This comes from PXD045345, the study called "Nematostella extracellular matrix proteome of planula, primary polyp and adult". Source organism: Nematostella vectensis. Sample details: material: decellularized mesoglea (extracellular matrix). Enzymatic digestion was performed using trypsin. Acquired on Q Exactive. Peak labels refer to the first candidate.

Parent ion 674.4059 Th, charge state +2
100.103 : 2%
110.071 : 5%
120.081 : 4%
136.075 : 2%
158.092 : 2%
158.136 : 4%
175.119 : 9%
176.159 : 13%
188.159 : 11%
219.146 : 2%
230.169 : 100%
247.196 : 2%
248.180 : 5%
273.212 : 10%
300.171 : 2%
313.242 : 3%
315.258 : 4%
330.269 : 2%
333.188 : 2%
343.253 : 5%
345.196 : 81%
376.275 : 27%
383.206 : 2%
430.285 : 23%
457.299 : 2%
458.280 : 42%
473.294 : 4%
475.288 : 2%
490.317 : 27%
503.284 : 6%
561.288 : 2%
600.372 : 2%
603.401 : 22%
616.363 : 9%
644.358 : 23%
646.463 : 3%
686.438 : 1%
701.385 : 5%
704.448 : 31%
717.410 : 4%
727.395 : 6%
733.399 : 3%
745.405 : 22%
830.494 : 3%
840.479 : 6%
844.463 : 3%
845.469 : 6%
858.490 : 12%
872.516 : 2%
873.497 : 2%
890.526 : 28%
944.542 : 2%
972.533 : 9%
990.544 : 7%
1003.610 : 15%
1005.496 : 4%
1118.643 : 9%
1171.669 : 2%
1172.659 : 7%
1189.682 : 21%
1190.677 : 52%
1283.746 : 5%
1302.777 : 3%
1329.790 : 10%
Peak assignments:
m/z 376.275: y1 +K[TMT6plex]
m/z 490.317: y2 +N
m/z 603.401: y3 +L
m/z 704.448: y4 +T
m/z 890.526: y5 +W
m/z 1003.610: y6 +I
m/z 345.196: b1 +[TMT6plex]-D
m/z 458.280: b2 +I
m/z 644.358: b3 +W
m/z 745.405: b4 +T
m/z 858.490: b5 +L
m/z 972.533: b6 +N
m/z 473.294: y2-NH3
m/z 686.438: y4-H2O
m/z 872.516: y5-H2O
m/z 873.497: y5-NH3
m/z 727.395: b4-H2O
m/z 840.479: b5-H2O
m/z 430.285: a2
m/z 616.363: a3
m/z 717.410: a4
m/z 830.494: a5
m/z 944.542: a6
m/z 300.171: internal-IW
m/z 230.169: whole tag
Candidate: [TMT6plex]-DIWTLNK[TMT6plex]
How sure: very strong
Runners-up: none in contention
Modified residues: a TMT 6/10/11-plex tag on the N-terminus and a TMT 6/10/11-plex tag on K7
Chemical formula: C57[13C]8H104N12[15N]2O16